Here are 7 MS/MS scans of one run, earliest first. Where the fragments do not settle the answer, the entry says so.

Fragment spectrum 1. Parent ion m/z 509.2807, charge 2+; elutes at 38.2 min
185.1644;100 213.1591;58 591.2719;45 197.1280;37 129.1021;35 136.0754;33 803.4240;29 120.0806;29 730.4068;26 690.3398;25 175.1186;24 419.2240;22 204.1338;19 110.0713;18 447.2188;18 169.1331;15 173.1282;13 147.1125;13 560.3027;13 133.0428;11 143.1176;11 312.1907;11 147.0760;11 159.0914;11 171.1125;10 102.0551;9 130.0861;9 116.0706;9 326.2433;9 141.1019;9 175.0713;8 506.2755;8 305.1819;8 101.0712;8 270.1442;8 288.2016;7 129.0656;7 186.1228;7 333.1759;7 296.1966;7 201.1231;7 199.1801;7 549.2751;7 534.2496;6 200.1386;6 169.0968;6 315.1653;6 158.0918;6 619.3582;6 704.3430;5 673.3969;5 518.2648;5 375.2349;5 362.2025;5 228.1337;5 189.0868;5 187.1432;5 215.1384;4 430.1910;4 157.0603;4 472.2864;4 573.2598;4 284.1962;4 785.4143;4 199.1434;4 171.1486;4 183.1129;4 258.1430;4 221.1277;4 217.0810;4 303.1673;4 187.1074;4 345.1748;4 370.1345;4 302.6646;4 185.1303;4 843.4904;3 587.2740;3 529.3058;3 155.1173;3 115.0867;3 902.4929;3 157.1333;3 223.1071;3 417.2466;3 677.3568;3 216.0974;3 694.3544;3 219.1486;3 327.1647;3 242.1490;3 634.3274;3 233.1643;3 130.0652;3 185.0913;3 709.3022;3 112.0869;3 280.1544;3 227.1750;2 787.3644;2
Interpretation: SSIGLINE(+57.02)K (very weak, 35%); alternatively none of these (moderate, 65%)
Peak identities: 129.1021 (y1-H2O); 130.0861 (y1-NH3); 147.0760 (a2); 147.1125 (y1); 157.0603 (b2-H2O); 175.0713 (b2); 270.1442 (b3-H2O); 315.1653 (y2-H2O); 327.1647 (b4-H2O); 333.1759 (y2); 345.1748 (b4); 430.1910 (y3-NH3); 447.2188 (y3); 560.3027 (y4); 730.4068 (y6); 843.4904 (y7)

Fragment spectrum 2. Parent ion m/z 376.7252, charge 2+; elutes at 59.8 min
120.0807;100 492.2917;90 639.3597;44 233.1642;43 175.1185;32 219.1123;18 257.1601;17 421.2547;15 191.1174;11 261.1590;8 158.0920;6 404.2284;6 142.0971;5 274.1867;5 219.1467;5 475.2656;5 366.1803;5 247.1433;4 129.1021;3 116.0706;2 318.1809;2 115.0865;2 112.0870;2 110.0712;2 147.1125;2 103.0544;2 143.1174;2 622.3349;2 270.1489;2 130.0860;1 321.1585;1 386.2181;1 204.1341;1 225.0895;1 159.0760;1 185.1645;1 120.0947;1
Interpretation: LLH(+57.02)AGGK (moderate, 70%); alternatively none of these (very weak, 30%)
Peak identities: 110.0712 (immonium H); 129.1021 (y1-H2O); 130.0860 (y1-NH3); 147.1125 (y1); 204.1341 (y2); 421.2547 (b3); 492.2917 (b4); 622.3349 (y6-NH3); 639.3597 (y6)

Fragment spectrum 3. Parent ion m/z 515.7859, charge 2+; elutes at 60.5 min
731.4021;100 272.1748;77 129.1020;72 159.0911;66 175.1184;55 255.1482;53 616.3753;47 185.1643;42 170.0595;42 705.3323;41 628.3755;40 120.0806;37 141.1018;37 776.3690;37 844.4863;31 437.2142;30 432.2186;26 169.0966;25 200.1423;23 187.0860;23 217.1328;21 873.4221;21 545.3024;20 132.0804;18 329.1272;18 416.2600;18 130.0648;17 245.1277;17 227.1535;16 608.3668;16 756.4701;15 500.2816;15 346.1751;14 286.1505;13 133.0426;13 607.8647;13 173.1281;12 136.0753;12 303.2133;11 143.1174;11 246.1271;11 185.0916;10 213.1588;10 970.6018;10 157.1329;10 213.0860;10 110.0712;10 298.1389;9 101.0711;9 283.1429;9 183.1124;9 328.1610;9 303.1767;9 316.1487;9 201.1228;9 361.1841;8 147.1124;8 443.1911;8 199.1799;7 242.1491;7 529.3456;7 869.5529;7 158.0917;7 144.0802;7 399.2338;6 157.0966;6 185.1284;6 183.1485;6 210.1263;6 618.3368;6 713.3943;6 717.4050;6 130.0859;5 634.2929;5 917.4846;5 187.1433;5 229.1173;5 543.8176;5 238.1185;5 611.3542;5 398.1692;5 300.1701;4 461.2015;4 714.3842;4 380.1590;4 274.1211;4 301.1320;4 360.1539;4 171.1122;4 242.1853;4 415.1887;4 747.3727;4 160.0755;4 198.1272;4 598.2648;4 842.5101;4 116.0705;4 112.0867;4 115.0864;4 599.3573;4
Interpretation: WIDSIIQR (very strong, 99%)
Peak identities: 101.0711 (immonium Q); 112.0867 (immonium R-NH3); 158.0917 (y1-NH3); 159.0911 (immonium W); 175.1184 (y1); 272.1748 (a2); 286.1505 (y2-NH3); 298.1389 (internal-IDS-H2O); 300.1701 (b2); 303.1767 (y2); 316.1487 (internal-IDS); 399.2338 (y3-NH3); 416.2600 (y3); 529.3456 (y4); 616.3753 (y5); 713.3943 (y6-H2O); 731.4021 (y6); 844.4863 (y7)

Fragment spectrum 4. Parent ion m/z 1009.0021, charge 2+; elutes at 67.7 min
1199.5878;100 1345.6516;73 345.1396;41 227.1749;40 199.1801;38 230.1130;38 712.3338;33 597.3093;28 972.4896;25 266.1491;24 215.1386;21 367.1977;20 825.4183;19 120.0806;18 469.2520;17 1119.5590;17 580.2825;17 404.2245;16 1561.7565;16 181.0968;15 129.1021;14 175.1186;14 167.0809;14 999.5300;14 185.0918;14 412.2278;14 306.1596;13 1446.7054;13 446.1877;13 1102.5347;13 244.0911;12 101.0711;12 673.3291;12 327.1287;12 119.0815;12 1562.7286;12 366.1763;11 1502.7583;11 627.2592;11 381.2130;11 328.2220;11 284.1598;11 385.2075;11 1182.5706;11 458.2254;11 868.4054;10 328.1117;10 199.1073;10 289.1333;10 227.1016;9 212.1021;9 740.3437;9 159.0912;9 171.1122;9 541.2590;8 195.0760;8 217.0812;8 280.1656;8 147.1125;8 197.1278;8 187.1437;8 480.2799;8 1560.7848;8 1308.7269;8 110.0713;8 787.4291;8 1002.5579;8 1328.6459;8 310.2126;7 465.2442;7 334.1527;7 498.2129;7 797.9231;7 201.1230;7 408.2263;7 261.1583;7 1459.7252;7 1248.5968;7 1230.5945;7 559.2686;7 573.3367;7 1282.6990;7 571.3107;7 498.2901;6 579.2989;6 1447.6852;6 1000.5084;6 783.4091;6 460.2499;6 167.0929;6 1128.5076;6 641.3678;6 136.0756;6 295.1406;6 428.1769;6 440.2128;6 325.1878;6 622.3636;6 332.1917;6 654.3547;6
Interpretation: ILTQDTPEFFIDQGH(+57.02)AK (moderate, 75%); alternatively none of these (very weak, 25%)
Peak identities: 101.0711 (immonium Q); 110.0713 (immonium H); 120.0806 (immonium F); 129.1021 (y1-H2O); 147.1125 (y1); 199.1801 (a2); 201.1230 (y2-NH3); 227.1749 (b2); 310.2126 (b3-H2O); 327.1287 (internal-TQD-H2O); 328.2220 (b3); 345.1396 (internal-TQD); 408.2263 (internal-FFI); 412.2278 (y3); 446.1877 (internal-TQDT); 458.2254 (internal-LTQD); 469.2520 (y4); 571.3107 (b5); 580.2825 (y5-NH3); 597.3093 (y5); 673.3291 (y11^2); 712.3338 (y6); 825.4183 (y7); 972.4896 (y8); 1102.5347 (y9-NH3); 1119.5590 (y9); 1230.5945 (y10-H2O); 1248.5968 (y10); 1345.6516 (y11); 1446.7054 (y12)

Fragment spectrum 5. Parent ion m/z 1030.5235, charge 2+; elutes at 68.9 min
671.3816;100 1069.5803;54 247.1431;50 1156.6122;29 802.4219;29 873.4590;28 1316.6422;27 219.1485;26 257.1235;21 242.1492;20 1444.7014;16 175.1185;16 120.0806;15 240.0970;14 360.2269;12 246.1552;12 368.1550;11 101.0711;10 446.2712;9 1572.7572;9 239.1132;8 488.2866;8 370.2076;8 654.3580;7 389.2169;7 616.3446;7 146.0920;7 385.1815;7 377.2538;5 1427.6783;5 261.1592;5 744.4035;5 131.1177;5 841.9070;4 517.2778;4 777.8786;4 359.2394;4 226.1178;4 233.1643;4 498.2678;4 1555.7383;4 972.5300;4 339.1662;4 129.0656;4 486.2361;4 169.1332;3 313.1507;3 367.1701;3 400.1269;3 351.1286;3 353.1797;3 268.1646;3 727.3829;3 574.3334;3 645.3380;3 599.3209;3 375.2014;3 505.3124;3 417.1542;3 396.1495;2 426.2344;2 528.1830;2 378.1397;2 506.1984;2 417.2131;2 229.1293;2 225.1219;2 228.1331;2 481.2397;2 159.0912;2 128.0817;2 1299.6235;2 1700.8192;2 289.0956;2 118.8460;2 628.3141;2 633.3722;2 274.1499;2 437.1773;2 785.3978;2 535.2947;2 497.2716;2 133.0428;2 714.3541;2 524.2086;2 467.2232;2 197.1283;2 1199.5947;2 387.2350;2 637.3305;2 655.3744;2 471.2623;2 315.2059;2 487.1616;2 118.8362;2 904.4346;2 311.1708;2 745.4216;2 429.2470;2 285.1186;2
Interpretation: QVDLERERASQEEQIAR with an M+3 precursor (moderate, 75%); alternatively none of these (very weak, 25%)
Peak identities: 101.0711 (a1); 175.1185 (y1); 228.1331 (b2); 229.1293 (y2-NH3); 246.1552 (y2); 359.2394 (y3); 599.3209 (y5-NH3); 616.3446 (y5); 727.3829 (y6-H2O); 1299.6235 (y11-NH3); 1316.6422 (y11)

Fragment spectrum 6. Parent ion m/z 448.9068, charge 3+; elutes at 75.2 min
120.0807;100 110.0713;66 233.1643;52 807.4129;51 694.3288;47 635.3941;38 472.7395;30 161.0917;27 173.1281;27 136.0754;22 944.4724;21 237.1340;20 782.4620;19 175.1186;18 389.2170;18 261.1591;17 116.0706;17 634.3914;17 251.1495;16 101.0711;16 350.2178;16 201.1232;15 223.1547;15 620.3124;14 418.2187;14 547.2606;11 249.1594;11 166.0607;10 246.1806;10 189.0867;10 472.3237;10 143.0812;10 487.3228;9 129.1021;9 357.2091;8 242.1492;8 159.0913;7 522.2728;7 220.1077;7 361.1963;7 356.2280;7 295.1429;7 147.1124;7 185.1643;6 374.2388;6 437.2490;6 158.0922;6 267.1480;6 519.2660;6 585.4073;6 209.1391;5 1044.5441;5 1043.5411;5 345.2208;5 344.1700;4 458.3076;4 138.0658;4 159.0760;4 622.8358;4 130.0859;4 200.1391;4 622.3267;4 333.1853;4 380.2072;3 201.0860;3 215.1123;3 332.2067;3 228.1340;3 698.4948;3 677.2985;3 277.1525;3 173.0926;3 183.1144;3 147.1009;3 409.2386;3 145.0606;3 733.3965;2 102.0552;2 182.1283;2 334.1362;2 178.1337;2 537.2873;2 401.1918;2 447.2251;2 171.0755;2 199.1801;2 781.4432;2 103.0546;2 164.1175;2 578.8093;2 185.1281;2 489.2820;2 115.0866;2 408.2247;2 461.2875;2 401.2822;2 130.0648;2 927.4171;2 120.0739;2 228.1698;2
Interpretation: TSIVHLFE(+57.02)WR (moderate, 70%); alternatively none of these (very weak, 30%)
Peak identities: 110.0713 (immonium H); 120.0807 (immonium F); 158.0922 (y1-NH3); 159.0913 (immonium W); 161.0917 (a2); 171.0755 (b2-H2O); 173.1281 (internal-SI-CO); 175.1186 (y1); 183.1144 (internal-SI-H2O); 189.0867 (b2); 201.1232 (internal-SI); 209.1391 (internal-VH-CO); 223.1547 (internal-HL-CO); 233.1643 (internal-LF-CO); 237.1340 (internal-VH); 251.1495 (internal-HL); 261.1591 (internal-LF); 334.1362 (internal-FE(+57.02)); 344.1700 (y2-NH3); 350.2178 (internal-IVH); 361.1963 (y2); 437.2490 (internal-SIVH); 447.2251 (internal-LFE(+57.02)); 472.7395 (y6^2); 522.2728 (y7^2); 547.2606 (y3); 578.8093 (y8^2); 622.3267 (y9^2); 677.2985 (y4-NH3); 694.3288 (y4); 807.4129 (y5); 944.4724 (y6); 1043.5411 (y7); 1044.5441 (y7+i)

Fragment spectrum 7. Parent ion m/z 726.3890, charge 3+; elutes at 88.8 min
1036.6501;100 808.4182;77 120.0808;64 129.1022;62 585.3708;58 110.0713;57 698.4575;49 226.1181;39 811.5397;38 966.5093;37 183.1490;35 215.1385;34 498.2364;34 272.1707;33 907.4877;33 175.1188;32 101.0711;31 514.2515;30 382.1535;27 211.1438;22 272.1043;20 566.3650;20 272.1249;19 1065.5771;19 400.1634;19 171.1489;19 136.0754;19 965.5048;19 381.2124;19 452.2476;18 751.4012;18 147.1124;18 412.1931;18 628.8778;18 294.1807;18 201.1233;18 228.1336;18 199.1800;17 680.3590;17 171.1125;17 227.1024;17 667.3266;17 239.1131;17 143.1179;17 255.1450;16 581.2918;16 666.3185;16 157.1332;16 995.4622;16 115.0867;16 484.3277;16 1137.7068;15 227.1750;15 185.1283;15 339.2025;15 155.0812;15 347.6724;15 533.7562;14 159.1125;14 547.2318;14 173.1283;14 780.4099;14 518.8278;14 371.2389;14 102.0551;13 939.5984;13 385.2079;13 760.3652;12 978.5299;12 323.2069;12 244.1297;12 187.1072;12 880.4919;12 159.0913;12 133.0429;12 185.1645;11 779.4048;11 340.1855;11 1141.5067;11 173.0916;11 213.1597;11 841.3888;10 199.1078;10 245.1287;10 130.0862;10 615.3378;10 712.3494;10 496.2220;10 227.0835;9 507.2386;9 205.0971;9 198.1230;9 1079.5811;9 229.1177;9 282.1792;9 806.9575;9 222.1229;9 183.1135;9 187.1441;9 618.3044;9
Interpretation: C(+39.99)KQFVEQHTPQLLTLVPR (moderate, 75%); alternatively none of these (very weak, 25%)
Peak identities: 101.0711 (immonium Q); 102.0551 (immonium E); 110.0713 (immonium H); 120.0808 (immonium F); 175.1188 (y1); 255.1450 (y2-NH3); 272.1043 (b2); 272.1707 (y2); 339.2025 (internal-PQL); 371.2389 (y3); 382.1535 (b3-H2O); 400.1634 (b3); 484.3277 (y4); 518.8278 (y9^2); 547.2318 (b4); 585.3708 (y5); 628.8778 (y11-H2O^2); 698.4575 (y6); 806.9575 (y14-H2O^2); 811.5397 (y7); 880.4919 (y15-H2O^2); 939.5984 (y8); 1036.6501 (y9); 1137.7068 (y10); 1141.5067 (b9)

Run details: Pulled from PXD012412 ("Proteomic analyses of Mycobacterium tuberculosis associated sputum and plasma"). The study covers Mycobacterium tuberculosis and Homo sapiens. Experimental condition: extract: FASP tryptic digest. Protease for the digest: trypsin. Acquisition: HCD on Q Exactive.